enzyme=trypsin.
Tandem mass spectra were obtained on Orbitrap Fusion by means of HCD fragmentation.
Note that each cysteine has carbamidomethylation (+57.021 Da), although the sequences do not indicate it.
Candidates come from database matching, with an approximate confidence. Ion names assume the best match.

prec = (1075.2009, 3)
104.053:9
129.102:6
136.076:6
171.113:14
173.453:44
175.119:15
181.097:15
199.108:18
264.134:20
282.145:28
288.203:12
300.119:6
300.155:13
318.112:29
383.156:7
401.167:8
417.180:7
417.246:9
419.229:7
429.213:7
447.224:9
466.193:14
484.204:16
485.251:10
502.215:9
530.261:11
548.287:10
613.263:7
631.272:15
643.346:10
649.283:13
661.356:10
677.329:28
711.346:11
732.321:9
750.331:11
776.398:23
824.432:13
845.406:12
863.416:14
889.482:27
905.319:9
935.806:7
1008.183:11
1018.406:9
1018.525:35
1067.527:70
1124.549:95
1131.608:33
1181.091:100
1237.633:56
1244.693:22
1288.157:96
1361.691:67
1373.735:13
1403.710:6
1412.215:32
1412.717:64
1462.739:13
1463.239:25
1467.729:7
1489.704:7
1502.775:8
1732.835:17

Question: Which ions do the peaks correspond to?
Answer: 104.053 is Imm-M, 136.076 is Imm-Y, 171.113 is int. PT-CO, 175.119 is y1, 181.097 is int. PT-H2O, 199.108 is int. PT, 282.145 is int. PTT-H2O, 300.119 is b3, 300.155 is int. PTT, 383.156 is b4-H2O, 401.167 is b4, 447.224 is int. PTTF, 484.204 is b5-H2O, 485.251 is y3, 502.215 is b5, 631.272 is b6-H2O, 649.283 is b6, 661.356 is int. PTTFTL, 711.346 is y5, 732.321 is b7-H2O, 750.331 is b7, 824.432 is y6, 845.406 is b8-H2O, 863.416 is b8, 1067.527 is y16++, 1124.549 is y17++, 1181.091 is y18++, 1237.633 is y19++, 1288.157 is y20++, 1361.691 is y21++, 1403.710 is y22-NH3++, 1412.215 is y22++, 1412.717 is y22++ iso1, 1462.739 is y23++, 1463.239 is y23++ iso1, 1489.704 is y11

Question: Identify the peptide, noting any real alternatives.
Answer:
- SDPTTFTLINPFMLRPYEFEIPEYFR [99%]

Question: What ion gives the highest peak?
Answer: m/z 1181.091 represents y18++, namely the last 18 residues (INPFMLRPYEFEIPEYFR), charge 2+.

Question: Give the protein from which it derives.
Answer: Flagellar assembly factor FliW (fliW, A0AA86DZD6, Sulfurospirillum multivorans), residues 34 to 59.